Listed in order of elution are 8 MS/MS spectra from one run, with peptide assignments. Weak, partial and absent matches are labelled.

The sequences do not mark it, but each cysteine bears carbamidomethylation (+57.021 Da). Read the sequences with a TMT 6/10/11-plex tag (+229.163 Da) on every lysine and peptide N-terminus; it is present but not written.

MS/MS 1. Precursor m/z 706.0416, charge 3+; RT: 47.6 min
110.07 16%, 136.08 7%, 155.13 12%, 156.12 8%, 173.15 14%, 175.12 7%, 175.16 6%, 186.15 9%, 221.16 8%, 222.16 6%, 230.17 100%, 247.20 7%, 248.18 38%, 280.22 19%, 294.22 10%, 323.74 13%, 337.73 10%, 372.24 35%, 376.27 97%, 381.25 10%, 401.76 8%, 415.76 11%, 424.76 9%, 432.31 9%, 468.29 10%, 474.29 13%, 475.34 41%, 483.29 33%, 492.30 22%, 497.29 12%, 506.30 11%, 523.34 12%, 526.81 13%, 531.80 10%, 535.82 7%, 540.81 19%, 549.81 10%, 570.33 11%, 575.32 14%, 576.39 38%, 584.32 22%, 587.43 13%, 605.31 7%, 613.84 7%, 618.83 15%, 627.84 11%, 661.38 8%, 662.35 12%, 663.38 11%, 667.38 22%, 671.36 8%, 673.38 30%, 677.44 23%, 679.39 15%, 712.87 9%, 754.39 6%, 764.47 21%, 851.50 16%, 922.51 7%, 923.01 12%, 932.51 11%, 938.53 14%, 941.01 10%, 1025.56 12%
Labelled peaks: [(376.27, "y1"), (475.34, "y2"), (576.39, "y3"), (677.44, "y4"), (764.47, "y5"), (851.50, "y6"), (938.53, "y7"), (1025.56, "y8"), (587.43, "b1"), (294.22, "b1++"), (337.73, "b2++"), (372.24, "b3-H3PO4++"), (415.76, "b4-H3PO4++"), (497.29, "b5-H3PO4++"), (540.81, "b6-H3PO4++"), (584.32, "b7-H3PO4++"), (627.84, "b8-H3PO4++"), (671.36, "b9-H3PO4++"), (673.38, "precursor-H3PO4+++"), (136.08, "imm. Y"), (230.17, "cleaved tag")]
First choice: KSS(ph)SYSSSSTTVK, 0.60 or KSSS(ph)YSSSSTTVK, 0.35
Species: Homo sapiens
Observed mass: 2115.103 Da

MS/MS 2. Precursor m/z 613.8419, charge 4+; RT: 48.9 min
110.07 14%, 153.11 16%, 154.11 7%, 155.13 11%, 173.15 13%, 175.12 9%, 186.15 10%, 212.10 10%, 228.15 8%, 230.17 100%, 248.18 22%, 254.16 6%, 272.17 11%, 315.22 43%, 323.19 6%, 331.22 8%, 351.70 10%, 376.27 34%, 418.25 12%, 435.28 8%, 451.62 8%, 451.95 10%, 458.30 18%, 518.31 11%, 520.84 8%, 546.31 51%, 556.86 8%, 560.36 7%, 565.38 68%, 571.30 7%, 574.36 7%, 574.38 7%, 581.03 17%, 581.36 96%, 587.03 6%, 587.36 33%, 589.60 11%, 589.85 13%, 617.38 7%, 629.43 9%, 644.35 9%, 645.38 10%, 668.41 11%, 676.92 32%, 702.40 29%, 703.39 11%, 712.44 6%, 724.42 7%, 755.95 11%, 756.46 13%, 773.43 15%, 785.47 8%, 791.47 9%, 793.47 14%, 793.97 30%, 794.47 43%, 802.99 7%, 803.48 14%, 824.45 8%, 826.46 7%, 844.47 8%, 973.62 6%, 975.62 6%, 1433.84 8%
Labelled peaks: [(376.27, "y1"), (629.43, "y3"), (315.22, "y3++"), (331.22, "b1"), (418.25, "b2"), (546.31, "b3"), (645.38, "b4"), (702.40, "b5"), (773.43, "b6"), (844.47, "b7"), (676.92, "y8-H3PO4++"), (712.44, "y9-H3PO4++"), (755.95, "y10-H3PO4++"), (791.47, "y11-H3PO4++"), (826.46, "b7-H2O"), (518.31, "a3"), (617.38, "a4"), (230.17, "cleaved tag"), (756.46, "y10-H3PO4++ isotope")]
First choice: TSQVGAASAPAKES(ph)PRK, 0.99
Mods: phosphorylation on S14
Molecular formula: C94[13C]12H182N26[15N]3O34P
Calculated monoisotopic mass: 2451.3455 Da
Precursor mass error: -2.9 ppm
Species: Homo sapiens
Observed mass: 2451.338 Da

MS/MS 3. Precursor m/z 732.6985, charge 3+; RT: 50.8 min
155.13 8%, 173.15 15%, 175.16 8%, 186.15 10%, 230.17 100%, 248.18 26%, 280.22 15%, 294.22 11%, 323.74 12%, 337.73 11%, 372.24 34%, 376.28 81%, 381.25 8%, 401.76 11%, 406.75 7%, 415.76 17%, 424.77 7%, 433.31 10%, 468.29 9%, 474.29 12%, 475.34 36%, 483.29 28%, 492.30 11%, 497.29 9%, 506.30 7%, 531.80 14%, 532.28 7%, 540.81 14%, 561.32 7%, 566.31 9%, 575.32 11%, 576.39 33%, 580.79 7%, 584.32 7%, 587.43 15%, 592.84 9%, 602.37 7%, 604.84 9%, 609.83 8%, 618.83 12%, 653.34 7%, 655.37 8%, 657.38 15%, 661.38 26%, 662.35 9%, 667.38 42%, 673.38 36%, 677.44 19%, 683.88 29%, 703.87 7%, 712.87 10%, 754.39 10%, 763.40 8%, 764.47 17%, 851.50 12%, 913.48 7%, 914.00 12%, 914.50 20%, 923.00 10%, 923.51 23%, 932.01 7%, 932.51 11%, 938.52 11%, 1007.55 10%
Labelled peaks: [(376.28, "y1"), (475.34, "y2"), (576.39, "y3"), (677.44, "y4"), (764.47, "y5"), (851.50, "y6"), (587.43, "b1"), (294.22, "b1++"), (337.73, "b2++"), (1007.55, "y8-H3PO4"), (372.24, "b3-H3PO4++"), (415.76, "b4-H3PO4++"), (497.29, "b5-H3PO4++"), (540.81, "b6-H3PO4++"), (580.79, "b6-H2O++"), (230.17, "cleaved tag")]
First choice: KSS(ph)SYSS(ph)SSTTVK, 0.25 or KSS(ph)SYS(ph)SSSTTVK, 0.25 or KSSS(ph)YSS(ph)SSTTVK, 0.15 or KSSS(ph)YS(ph)SSSTTVK, 0.10
Observed mass: 2195.074 Da

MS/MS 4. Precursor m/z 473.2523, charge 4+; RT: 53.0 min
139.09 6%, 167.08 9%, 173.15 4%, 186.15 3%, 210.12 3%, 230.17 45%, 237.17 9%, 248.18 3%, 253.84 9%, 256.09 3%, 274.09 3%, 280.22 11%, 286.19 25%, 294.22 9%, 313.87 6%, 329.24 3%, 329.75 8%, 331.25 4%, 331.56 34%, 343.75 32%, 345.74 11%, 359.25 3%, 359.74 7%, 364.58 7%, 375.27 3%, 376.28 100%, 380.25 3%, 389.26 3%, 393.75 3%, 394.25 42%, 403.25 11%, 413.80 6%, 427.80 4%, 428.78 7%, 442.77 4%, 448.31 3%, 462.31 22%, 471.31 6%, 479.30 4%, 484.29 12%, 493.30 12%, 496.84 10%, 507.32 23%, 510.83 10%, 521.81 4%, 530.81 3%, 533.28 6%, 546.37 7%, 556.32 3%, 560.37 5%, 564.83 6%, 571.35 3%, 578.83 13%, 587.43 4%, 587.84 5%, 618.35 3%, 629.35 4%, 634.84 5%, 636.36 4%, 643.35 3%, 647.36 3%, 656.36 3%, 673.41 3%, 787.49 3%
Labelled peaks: [(376.28, "y1"), (507.32, "y2"), (636.36, "y3"), (587.43, "b1"), (294.22, "b1++"), (359.74, "b2++"), (359.25, "y1-NH3"), (618.35, "y3-H2O"), (787.49, "b3-H3PO4"), (394.25, "b3-H3PO4++"), (442.77, "b4-H3PO4++"), (493.30, "b5-H3PO4++"), (533.28, "b5-H2O++"), (521.81, "b6-H3PO4++"), (578.83, "b7-H3PO4++"), (643.35, "b8-H3PO4++"), (230.17, "cleaved tag")]
First choice: KMS(ph)PTGNEMK, 0.98
Mods: phosphorylation on S3
Molecular formula: C69[13C]12H140N16[15N]3O25PS2
Calculated monoisotopic mass: 1888.9760 Da
Precursor mass error: +2.1 ppm
Species: Homo sapiens
Observed mass: 1888.980 Da

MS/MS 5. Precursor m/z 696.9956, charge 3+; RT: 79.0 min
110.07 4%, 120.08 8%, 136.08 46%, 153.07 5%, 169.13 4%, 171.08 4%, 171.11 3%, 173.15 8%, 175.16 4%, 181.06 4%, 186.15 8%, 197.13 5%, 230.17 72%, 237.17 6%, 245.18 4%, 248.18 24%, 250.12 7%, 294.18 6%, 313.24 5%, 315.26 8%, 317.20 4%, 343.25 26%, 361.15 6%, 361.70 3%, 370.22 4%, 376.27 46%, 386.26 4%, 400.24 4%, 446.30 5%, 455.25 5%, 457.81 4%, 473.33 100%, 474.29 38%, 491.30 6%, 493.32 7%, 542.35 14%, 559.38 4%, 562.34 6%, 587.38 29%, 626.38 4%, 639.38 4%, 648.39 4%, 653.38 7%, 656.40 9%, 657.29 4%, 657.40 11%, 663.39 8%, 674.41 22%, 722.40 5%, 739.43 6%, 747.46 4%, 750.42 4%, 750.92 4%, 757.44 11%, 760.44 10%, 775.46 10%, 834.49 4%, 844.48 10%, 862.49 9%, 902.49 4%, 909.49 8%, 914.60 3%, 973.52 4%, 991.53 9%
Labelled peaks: [(376.27, "y1"), (473.33, "y2"), (237.17, "y2++"), (343.25, "b1"), (474.29, "b2"), (587.38, "b3"), (674.41, "b4"), (775.46, "b5"), (862.49, "b6"), (991.53, "b7"), (542.35, "y3-H3PO4"), (656.40, "b4-H2O"), (757.44, "b5-H2O"), (844.48, "b6-H2O"), (973.52, "b7-H2O"), (315.26, "a1"), (446.30, "a2"), (559.38, "a3"), (747.46, "a5"), (834.49, "a6"), (136.08, "imm. Y"), (230.17, "cleaved tag")]
First choice: LMLSTSEYS(ph)QS(ph)PK, 0.75 or LMLSTSEY(ph)SQS(ph)PK, 0.20
Species: Homo sapiens
Observed mass: 2087.965 Da

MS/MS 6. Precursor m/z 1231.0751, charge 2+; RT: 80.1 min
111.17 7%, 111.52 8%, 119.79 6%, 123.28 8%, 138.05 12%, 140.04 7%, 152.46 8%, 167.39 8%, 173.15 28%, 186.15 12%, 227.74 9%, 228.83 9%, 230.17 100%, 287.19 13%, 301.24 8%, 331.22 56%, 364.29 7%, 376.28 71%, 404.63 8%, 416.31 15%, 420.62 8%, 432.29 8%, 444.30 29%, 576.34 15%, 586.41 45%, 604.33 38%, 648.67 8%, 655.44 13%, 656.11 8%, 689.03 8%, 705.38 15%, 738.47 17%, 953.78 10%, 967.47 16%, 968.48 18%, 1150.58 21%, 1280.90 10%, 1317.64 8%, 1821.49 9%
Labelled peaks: [(376.28, "y1"), (586.41, "y3"), (331.22, "b1"), (444.30, "b2"), (604.33, "b3"), (705.38, "b4"), (967.47, "b6"), (655.44, "y4-H3PO4"), (416.31, "a2"), (576.34, "a3"), (230.17, "cleaved tag"), (968.48, "b6 isotope")]
First choice: TICTFDSSGFESM(ox)S(ph)PIK, 0.95
Mods: oxidation on M13 and phosphorylation on S14
Molecular formula: C98[13C]8H168N21[15N]2O37PS2
Calculated monoisotopic mass: 2460.1360 Da
Precursor mass error: -0.1 ppm
Species: Homo sapiens
Observed mass: 2460.136 Da

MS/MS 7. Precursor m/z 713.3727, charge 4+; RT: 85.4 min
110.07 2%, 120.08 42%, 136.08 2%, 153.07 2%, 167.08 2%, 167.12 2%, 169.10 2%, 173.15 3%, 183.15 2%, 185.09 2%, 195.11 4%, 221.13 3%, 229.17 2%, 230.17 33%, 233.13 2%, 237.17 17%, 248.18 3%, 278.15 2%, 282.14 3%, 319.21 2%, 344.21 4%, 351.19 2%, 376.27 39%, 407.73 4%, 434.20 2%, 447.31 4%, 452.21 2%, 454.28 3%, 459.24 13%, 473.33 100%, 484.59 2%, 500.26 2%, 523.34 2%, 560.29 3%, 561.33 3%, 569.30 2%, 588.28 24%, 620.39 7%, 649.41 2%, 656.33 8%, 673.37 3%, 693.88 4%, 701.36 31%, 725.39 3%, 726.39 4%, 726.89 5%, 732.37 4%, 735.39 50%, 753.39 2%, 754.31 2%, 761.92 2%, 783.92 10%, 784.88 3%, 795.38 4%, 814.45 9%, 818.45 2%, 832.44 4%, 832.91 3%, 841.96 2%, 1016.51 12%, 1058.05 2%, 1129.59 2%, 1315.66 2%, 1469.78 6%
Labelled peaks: [(376.27, "y1"), (473.33, "y2"), (237.17, "y2++"), (620.39, "y3"), (344.21, "b1"), (459.24, "b2"), (588.28, "b3"), (701.36, "b4"), (814.45, "b5"), (1016.51, "b7"), (1129.59, "b8"), (693.88, "b10++"), (832.91, "b12++"), (1469.78, "b11-H3PO4"), (735.39, "b11-H3PO4++"), (783.92, "b12-H3PO4++"), (832.44, "b13-H3PO4++"), (560.29, "a3"), (673.37, "a4"), (167.08, "int(PS-H2O)"), (167.12, "int(PP-CO)"), (185.09, "int(PS)"), (195.11, "int(PP)"), (282.14, "int(PPS)"), (120.08, "imm. F"), (230.17, "cleaved tag")]
First choice: NDELLSDLTRT(ph)PPPPSSTFPK, 0.98
Mods: phosphorylation on T11
Molecular formula: C118[13C]8H203N28[15N]2O42P
Calculated monoisotopic mass: 2849.4618 Da
Precursor mass error: -0.0 ppm
Species: Homo sapiens
Observed mass: 2849.462 Da

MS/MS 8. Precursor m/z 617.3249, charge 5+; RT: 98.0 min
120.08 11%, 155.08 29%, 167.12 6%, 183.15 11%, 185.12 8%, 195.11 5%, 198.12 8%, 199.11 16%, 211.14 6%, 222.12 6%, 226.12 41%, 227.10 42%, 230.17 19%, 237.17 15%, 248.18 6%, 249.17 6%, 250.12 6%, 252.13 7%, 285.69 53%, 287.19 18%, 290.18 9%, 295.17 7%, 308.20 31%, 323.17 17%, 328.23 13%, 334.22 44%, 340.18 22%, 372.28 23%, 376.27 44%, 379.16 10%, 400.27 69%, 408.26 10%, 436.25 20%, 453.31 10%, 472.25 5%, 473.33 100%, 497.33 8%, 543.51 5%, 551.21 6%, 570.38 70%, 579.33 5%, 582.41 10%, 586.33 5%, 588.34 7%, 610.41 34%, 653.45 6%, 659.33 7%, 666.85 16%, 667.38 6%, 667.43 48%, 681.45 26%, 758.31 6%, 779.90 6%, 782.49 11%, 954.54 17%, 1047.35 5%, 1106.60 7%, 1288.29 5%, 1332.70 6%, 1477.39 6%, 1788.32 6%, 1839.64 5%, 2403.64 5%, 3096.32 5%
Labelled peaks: [(376.27, "y1"), (473.33, "y2"), (237.17, "y2++"), (570.38, "y3"), (285.69, "y3++"), (667.43, "y4"), (334.22, "y4++"), (287.19, "b1"), (400.27, "b2"), (497.33, "b3"), (610.41, "b4"), (681.45, "b5"), (782.49, "b6"), (954.54, "b8"), (372.28, "a2"), (582.41, "a4"), (653.45, "a5"), (155.08, "int(PG)"), (167.12, "int(PP-CO)"), (183.15, "int(IP-CO)"), (195.11, "int(PP)"), (199.11, "int(PE-CO)"), (211.14, "int(IP)"), (226.12, "int(PGA)"), (227.10, "int(PE)"), (308.20, "int(PLP)"), (323.17, "int(PGAP)"), (340.18, "int(PEL)"), (436.25, "int(PGAPL)"), (230.17, "cleaved tag")]
First choice: GIPLATGDT(ph)S(ph)PEPELLPGAPLPPPK, 0.90
Mods: phosphorylation on T9 and phosphorylation on S10
Molecular formula: C129[13C]8H224N28[15N]2O45P2
Calculated monoisotopic mass: 3081.5846 Da
Precursor mass error: +1.1 ppm
Species: Homo sapiens
Observed mass: 3081.588 Da

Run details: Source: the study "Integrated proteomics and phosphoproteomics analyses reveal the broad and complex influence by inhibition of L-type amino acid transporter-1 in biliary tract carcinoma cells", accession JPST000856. The sample derives from Homo sapiens. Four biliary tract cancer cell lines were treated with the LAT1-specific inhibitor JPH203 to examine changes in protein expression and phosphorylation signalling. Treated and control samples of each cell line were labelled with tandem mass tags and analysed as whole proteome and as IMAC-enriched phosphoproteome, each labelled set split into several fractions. Cells treated with JPH203 for 1 day; proteins digested, TMT-labelled, phosphopeptides enriched by immobilized metal affinity chromatography (IMAC) or whole proteome analysed; fractionated; LC-MS/MS on Q Exactive with MS2-based TMT quantitation. Experimental condition: strain: HuCCT1; material: biliary tract cancer cells; extract: IMAC phosphopeptide enrichment. The proteins were cleaved with trypsin. Analysis was carried out on Q Exactive.